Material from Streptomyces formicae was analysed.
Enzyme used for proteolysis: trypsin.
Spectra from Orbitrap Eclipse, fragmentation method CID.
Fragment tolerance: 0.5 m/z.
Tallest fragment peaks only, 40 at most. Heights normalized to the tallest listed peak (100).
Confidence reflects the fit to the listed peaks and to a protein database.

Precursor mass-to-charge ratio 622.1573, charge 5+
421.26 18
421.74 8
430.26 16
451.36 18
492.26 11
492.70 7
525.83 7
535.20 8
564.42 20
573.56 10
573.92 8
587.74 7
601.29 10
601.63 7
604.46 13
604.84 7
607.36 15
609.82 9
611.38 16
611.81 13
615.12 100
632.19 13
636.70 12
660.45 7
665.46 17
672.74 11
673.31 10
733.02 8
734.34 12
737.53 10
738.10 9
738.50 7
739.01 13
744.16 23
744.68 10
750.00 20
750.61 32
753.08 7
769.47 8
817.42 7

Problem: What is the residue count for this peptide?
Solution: 20 residues.

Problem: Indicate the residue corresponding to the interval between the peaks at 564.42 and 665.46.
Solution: Spacing 101.04 -> threonine (T), residue mass 101.05.

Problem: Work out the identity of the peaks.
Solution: y1 at 451.36; b4^2 at 525.83; y2 at 564.42; y3 at 665.46; b8^2 at 738.10

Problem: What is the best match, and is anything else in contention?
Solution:
1. [TMTpro]-LK[TMTpro]AEVSHTEDTITVDGHTIK[TMTpro], probability 99%

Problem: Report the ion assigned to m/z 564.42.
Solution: It is y2 at m/z 564.42: the last 2 residues (IK), charge 1+.